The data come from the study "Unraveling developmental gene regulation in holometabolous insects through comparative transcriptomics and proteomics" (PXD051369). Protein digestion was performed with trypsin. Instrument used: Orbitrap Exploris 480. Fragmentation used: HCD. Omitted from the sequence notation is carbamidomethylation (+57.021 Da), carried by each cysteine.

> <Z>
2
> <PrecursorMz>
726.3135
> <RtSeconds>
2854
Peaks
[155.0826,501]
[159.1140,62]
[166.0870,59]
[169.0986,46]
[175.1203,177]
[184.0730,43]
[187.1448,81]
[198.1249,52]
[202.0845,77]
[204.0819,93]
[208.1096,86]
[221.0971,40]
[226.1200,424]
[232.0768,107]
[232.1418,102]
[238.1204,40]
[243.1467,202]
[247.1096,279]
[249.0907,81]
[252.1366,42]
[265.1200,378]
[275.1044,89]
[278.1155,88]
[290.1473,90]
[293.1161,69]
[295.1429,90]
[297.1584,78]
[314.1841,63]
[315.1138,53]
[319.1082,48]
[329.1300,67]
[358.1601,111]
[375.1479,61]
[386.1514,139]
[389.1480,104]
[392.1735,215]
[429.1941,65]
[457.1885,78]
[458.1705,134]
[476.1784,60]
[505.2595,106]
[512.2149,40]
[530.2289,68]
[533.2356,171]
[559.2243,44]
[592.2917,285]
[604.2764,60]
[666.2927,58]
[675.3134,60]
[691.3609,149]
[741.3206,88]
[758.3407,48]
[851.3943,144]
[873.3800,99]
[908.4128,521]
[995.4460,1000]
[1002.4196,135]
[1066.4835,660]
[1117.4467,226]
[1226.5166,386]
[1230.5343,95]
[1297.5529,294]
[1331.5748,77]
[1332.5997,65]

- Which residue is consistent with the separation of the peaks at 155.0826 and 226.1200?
  A difference of 71.0374 is observed; it matches alanine (A), residue mass 71.0371.

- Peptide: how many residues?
  Residue count: 14.

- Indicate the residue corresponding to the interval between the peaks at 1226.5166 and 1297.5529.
  The spacing comes out at 71.0363. That corresponds to alanine (A), residue mass 71.0371.

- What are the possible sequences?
  GPACASGCVSICGR (probable, 90%)

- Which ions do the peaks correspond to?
  y1 = 175.12 | y2 = 232.14 | y3 = 392.17 | y4 = 505.26 | y5 = 592.29 | y6 = 691.36 | y7 = 851.39 | y8 = 908.41 | y9 = 995.45 | y10 = 1066.48 | y11 = 1226.52 | y12 = 1297.55 | b2 = 155.08 | b3 = 226.12 | b4 = 386.15 | b5 = 457.19 | y3-NH3 = 375.15 | b3-H2O = 208.11 | a3 = 198.12 | a5 = 429.19 | PA internal = 169.10 | AC-CO internal = 204.08 | AC internal = 232.08 | CAS internal = 319.11 | PAC internal = 329.13